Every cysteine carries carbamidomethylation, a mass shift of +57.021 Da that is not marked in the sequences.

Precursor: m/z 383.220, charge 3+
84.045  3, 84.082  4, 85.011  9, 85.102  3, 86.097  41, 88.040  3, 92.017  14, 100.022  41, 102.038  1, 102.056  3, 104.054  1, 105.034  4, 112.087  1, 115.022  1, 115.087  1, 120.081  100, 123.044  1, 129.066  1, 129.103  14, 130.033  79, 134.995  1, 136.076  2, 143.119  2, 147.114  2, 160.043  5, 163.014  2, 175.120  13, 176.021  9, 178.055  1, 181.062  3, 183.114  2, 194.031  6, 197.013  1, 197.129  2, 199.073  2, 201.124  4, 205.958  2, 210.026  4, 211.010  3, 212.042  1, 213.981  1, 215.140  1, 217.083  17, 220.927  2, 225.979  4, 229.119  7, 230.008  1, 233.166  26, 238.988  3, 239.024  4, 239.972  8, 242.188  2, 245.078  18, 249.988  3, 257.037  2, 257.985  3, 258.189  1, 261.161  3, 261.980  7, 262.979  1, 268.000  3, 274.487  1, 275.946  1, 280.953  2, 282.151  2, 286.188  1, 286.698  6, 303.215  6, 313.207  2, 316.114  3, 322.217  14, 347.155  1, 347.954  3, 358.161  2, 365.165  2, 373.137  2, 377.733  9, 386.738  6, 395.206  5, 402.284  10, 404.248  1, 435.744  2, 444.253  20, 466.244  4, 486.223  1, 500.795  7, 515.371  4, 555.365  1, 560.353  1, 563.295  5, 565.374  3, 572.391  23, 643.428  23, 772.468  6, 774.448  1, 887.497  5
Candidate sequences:
1. FLDEAGLVKR (prob. 0.50)
2. FLDEAGIVKR (prob. 0.50)
Measured neutral mass: 1146.638 Da
Fragment matches (top candidate): y1 175.120; y2 303.215; y3 402.284; y4 515.371; y4^2 258.189; y5 572.391; y5^2 286.698; y6 643.428; y6^2 322.217; y7 772.468; y7^2 386.738; y8 887.497; y8^2 444.253; y9^2 500.795; b2 261.161; y2-NH3 286.188; y5-NH3 555.365; y7-H2O^2 377.733; y8-NH3^2 435.744; a2 233.166; internal AG 129.066; internal LD-CO 201.124; internal DE-CO 217.083; internal LD 229.119; internal DE 245.078; internal DEA 316.114; internal LDE 358.161; internal DEAG 373.137; imm E-H2O 84.045; imm K-NH3 84.082; imm L/I 86.097; imm D 88.040; imm E 102.056; imm R-NH3 112.087; imm F 120.081

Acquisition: Proteolysis: trypsin. Note that the instrument was Q Exactive.